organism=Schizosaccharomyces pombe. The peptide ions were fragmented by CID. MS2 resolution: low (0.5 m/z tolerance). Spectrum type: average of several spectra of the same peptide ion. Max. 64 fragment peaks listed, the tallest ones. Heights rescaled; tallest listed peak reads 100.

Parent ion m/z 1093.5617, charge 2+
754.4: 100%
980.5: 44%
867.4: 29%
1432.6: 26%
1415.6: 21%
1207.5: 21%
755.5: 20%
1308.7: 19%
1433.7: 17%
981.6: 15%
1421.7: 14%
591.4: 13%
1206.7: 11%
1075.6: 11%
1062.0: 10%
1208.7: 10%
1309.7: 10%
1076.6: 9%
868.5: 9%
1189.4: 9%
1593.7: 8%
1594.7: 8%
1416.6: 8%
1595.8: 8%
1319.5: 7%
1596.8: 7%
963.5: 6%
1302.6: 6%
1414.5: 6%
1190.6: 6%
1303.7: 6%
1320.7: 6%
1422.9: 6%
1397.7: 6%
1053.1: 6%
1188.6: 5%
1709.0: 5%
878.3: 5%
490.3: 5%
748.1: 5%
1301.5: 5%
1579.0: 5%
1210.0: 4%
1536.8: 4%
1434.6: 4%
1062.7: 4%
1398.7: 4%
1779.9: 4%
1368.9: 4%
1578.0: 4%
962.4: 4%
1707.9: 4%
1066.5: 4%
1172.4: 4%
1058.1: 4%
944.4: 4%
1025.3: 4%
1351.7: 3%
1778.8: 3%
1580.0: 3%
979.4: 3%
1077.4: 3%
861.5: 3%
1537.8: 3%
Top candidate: FLM[Oxidation]ANGDLTNILIYTDVTR - 99%
Modified residues: oxidation on M3
Chemical formula: C97H156N24O31S
Theoretical neutral mass: 2185.1089 Da
Intensity explained: 79%
Cleavages seen: 12 of 18
Fragment assignments:
754.4: 100% [y6]
980.5: 44% [y8]
867.4: 29% [y7]
1432.6: 26% [b13]
1415.6: 21% [b13-NH3]
1207.5: 21% [y10]
755.5: 20% [y6 M+1]
1308.7: 19% [y11]
1433.7: 17% [b13 M+1]
981.6: 15% [y8 M+1]
1421.7: 14% [y12]
591.4: 13% [y5]
1206.7: 11% [b11]
1075.6: 11% [y9-H2O or b10-H2O]
1062.0: 10% [none]
1208.7: 10% [y10 M+1]
1309.7: 10% [y11 M+1]
1076.6: 9% [none]
868.5: 9% [y7 M+1]
1189.4: 9% [b11-NH3]
1593.7: 8% [y14]
1594.7: 8% [y14 M+1]
1416.6: 8% [b13-NH3 M+1]
1595.8: 8% [none]
1319.5: 7% [b12]
1596.8: 7% [none]
963.5: 6% [none]
1302.6: 6% [b12-NH3]
1414.5: 6% [none]
1190.6: 6% [none]
1303.7: 6% [b12-NH3 M+1]
1320.7: 6% [b12 M+1]
1422.9: 6% [none]
1397.7: 6% [none]
1053.1: 6% [none]
1188.6: 5% [b11-H2O]
1709.0: 5% [none]
878.3: 5% [b8]
490.3: 5% [y4]
748.1: 5% [b7-NH3]
1301.5: 5% [b12-H2O]
1579.0: 5% [none]
1210.0: 4% [none]
1536.8: 4% [y13]
1434.6: 4% [none]
1062.7: 4% [none]
1398.7: 4% [none]
1779.9: 4% [y16 M+1]
1368.9: 4% [none]
1578.0: 4% [none]
962.4: 4% [none]
1707.9: 4% [y15]
1066.5: 4% [none]
1172.4: 4% [none]
1058.1: 4% [none]
944.4: 4% [none]
1025.3: 4% [none]
1351.7: 3% [none]
1778.8: 3% [y16]
1580.0: 3% [none]
979.4: 3% [b9]
1077.4: 3% [none]
861.5: 3% [b8-NH3]
1537.8: 3% [y13 M+1]